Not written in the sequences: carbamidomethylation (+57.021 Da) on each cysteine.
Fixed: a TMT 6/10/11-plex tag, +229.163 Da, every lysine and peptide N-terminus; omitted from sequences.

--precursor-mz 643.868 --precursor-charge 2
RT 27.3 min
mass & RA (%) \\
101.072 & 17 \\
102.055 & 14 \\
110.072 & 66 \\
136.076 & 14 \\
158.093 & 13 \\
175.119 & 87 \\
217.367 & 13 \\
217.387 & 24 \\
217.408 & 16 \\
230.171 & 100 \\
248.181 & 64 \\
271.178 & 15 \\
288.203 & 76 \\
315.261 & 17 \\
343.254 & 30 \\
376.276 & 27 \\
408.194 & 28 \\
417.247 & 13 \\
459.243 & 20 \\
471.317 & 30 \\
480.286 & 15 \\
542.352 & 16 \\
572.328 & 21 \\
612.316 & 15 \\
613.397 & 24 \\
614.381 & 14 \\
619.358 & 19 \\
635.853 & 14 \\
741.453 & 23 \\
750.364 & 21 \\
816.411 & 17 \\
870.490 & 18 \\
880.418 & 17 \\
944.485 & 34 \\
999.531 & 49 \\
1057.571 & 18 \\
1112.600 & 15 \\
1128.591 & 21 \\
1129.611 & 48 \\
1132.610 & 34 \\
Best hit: LQAAQEELR (prob. 0.99)
Modified residues: only the fixed ones; Elemental formula: C52[13C]4H96N15[15N]O18; Monoisotopic mass: 1285.7193 Da; Intensity explained: 54%; Backbone bonds with an ion: 8 of 8; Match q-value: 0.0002; Protein: Ciliary rootlet coiled-coil, rootletin (Crocc, A0A8I5ZN13); Protein positions: 631-639; Protein's organism: Rattus norvegicus
What each peak is: 101.072 (immonium Q), 102.055 (immonium E), 158.093 (y1-NH3), 175.119 (y1), 230.171 (cleaved tag), 271.178 (y2-NH3), 288.203 (y2), 315.261 (a1), 343.254 (b1), 417.247 (y3), 471.317 (b2), 542.352 (b3), 613.397 (b4), 741.453 (b5), 816.411 (y7), 870.490 (b6), 944.485 (y8), 999.531 (b7), 1112.600 (b8)

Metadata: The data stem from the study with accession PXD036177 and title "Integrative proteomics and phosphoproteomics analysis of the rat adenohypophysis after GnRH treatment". The sample comes from Rattus norvegicus. Conditions of this sample: material: adenohypophysis; multiplexed conditions: negative control and GnRH (gonadorelin) treated. The proteins underwent trypsin digestion. MS/MS on Q Exactive HF, fragmentation by HCD.